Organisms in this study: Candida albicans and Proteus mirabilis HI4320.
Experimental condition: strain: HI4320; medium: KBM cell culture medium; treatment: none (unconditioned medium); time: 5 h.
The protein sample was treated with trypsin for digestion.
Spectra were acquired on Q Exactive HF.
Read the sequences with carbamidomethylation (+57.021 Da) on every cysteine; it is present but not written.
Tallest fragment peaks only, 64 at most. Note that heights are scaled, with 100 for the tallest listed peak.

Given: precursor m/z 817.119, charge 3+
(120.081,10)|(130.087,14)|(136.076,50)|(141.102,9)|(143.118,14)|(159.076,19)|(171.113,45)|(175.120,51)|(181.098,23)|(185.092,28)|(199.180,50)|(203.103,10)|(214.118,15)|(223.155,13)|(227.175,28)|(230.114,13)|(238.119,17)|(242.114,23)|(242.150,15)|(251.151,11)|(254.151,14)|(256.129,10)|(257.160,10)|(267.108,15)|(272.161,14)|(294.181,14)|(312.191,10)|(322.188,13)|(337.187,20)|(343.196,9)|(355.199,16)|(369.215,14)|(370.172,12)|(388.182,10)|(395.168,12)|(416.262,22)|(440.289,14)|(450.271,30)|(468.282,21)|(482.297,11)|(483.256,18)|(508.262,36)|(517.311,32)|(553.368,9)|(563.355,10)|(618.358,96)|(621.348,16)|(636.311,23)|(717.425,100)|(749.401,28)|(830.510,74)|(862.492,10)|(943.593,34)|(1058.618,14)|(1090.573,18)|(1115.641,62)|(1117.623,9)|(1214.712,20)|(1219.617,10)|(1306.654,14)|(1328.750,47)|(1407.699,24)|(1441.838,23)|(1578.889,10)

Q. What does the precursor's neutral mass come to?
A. Neutral mass = 3 × (m/z − 1.00728) = 2448.335 Da.

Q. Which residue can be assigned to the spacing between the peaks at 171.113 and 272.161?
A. The match is threonine (T): gap 101.048, residue mass 101.048.

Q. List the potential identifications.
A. IGTTGAIQEHINVGDILVTTAAVR [99%]

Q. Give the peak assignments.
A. 717.425 y7; 618.358 y6; 830.510 y8; 1115.641 y11; 175.120 y1; 199.180 int(IL-CO); 1328.750 y13; 171.113 b2; 943.593 y9; 517.311 y5; 227.175 int(IL); 185.092 int(TT-H2O); 1441.838 y14; 416.262 y4; 1214.712 y12; 159.076 int(GT); 483.256 b6-H2O; 355.199 b4-H2O; 242.150 int(IQ); 214.118 int(NV); 267.108 int(EH); 1058.618 y10; 272.161 b3; 254.151 b3-H2O; 143.118 a2; 230.114 int(TGA); 223.155 int(HI-CO); 395.168 int(QEH); 251.151 int(HI); 1578.889 y15; 203.103 int(TT); 257.160 y2-NH3; 343.196 int(TGAI)